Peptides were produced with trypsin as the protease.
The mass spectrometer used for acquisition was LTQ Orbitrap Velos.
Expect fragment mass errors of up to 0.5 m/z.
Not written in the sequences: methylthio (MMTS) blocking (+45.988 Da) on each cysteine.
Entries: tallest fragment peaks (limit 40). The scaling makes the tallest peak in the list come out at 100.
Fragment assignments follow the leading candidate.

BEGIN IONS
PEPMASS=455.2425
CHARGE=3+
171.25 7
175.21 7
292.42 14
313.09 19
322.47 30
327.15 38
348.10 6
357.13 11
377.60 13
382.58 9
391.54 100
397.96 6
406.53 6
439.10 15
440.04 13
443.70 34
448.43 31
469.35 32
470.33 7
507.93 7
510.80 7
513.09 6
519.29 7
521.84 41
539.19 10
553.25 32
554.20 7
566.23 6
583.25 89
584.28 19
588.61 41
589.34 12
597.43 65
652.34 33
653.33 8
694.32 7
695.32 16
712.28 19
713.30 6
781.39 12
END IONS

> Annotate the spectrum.
y1 +R = 175.21 | y3 +FF = 469.35 | y4 +N = 583.25 | y4^2+ = 292.42 | y5 +E = 712.28 | y5^2+ = 357.13 | y8^2+ +PEV = 519.29 | y9^2+ +R = 597.43 | b3 +AVR = 327.15 | b5 +PE = 553.25 | b6 +V = 652.34 | b7 +E = 781.39 | b7^2+ = 391.54 | b8^2+ +N = 448.43 | b9^2+ +F = 521.84 | y4-17 = 566.23 | y5-18 = 694.32 | y5-17 = 695.32 | b8-18^2+ = 439.10 | y3 iso1 = 470.33 | b5 iso1 = 554.20 | y4 iso1 = 584.28 | b6 iso1 = 653.33 | y5 iso1 = 713.30

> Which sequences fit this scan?
AVRPEVENFFR [0.99]

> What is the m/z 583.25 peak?
m/z 583.25 is identified as y4, representing the last 4 residues (NFFR), charge 1+.

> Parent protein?
Cytochrome P450 YP6CM1vQ (BEMITA_LOCUS12332, B3FQ59), residues 251 to 261 (not unique: other genes encoding it, 3).

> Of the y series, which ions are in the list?
y1, y3, y4, y5, y8 and y9.